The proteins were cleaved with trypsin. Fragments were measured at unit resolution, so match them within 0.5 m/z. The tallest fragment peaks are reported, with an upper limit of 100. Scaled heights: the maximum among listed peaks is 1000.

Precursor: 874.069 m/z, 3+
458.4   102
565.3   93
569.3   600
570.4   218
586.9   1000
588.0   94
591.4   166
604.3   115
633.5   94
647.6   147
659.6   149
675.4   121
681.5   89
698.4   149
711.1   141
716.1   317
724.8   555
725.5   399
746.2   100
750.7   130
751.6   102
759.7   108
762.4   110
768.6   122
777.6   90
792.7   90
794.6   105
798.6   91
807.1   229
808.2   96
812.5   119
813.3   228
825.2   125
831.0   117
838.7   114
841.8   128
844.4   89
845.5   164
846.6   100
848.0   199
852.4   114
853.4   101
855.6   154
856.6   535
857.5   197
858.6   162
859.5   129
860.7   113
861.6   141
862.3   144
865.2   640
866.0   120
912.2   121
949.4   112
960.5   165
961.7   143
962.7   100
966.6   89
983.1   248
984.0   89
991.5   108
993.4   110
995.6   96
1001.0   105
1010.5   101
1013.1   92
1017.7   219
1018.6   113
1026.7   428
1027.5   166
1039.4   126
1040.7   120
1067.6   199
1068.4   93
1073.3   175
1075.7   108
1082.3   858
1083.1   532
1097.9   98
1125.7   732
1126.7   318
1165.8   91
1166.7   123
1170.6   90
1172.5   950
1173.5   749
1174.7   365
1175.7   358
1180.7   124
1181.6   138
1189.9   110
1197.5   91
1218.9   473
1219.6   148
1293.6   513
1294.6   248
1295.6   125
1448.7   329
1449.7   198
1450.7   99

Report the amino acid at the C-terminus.
Arginine, i.e. R.

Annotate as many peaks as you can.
{"569.3": "y5", "698.4": "y6", "845.5": "y7", "960.5": "y8", "1172.5": "y10", "983.1": "y17^2", "1082.3": "y19^2", "1125.7": "y20^2", "1189.9": "y21^2", "1218.9": "y22^2", "458.4": "b5", "675.4": "b13^2", "1448.7": "b14", "724.8": "b14^2", "831.0": "b16^2", "1026.7": "b19^2", "716.1": "y12^2 or b14-H2O^2", "570.4": "y5 isotope", "846.6": "y7 isotope", "1173.5": "y10 isotope", "1449.7": "b14 isotope"}

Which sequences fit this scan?
ALGESPTPHIGEC[+57.0215]VPDDFEPAEPR [99%]

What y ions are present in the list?
y5, y6, y7, y8, y10, y17, y19, y20, y21 and y22.

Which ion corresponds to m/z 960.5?
m/z 960.5 is labelled y8, which refers to the last 8 residues (DFEPAEPR), charge 1+.

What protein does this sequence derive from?
Gelsolin-like domain-containing protein (A0A8W8LSP6), residues 702 to 725; it is shared, with other genes numbering 3.

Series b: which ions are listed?
b5, b13, b14, b16 and b19.